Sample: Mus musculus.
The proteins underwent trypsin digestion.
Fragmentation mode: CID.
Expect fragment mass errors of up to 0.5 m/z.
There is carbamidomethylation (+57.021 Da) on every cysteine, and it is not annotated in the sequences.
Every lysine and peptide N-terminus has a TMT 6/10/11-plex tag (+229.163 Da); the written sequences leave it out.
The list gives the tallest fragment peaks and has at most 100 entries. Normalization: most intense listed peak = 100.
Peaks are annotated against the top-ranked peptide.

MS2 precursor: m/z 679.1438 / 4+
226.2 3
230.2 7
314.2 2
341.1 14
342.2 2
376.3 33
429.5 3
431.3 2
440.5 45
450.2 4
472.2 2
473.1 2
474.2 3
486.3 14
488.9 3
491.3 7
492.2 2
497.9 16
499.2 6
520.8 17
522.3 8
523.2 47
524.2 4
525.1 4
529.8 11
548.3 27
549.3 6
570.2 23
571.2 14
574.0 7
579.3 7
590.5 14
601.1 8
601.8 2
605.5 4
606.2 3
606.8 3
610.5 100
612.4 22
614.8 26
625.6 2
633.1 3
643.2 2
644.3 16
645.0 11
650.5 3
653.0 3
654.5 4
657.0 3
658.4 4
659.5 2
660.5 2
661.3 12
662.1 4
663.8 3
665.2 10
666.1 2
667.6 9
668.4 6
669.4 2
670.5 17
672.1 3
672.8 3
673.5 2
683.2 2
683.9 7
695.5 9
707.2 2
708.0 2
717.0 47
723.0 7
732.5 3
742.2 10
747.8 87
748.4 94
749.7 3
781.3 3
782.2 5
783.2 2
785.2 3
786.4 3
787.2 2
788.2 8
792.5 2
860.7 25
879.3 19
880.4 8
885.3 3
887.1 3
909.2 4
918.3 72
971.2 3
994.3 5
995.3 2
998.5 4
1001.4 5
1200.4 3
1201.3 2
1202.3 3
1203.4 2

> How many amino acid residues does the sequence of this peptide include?
The peptide is 18 residues long.

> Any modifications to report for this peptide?
The answer is no.

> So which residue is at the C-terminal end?
K, that is, lysine.

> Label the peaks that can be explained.
| m/z | ion |
|---|---|
| 376.3 | y1 |
| 440.5 | y6++ |
| 491.3 | y2 |
| 492.2 | y2 iso1 |
| 497.9 | y7++ |
| 548.3 | y3 |
| 549.3 | y3 iso1 |
| 590.5 | b7++ |
| 610.5 | y9++ |
| 644.3 | b2 |
| 695.5 | y4 |
| 748.4 | b9++ |
| 782.2 | y5 |
| 783.2 | y5 iso1 |
| 860.7 | b11++ |
| 879.3 | y6 |
| 880.4 | y6 iso1 |
| 918.3 | b12++ |
| 994.3 | y7 |
| 995.3 | y7 iso1 |

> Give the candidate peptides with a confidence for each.
KGVILPIWEPQDPSFGDK (prob. 99%)

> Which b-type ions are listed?
b2, b7, b9, b11 and b12.

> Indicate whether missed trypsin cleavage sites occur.
Yes, 1: after K1.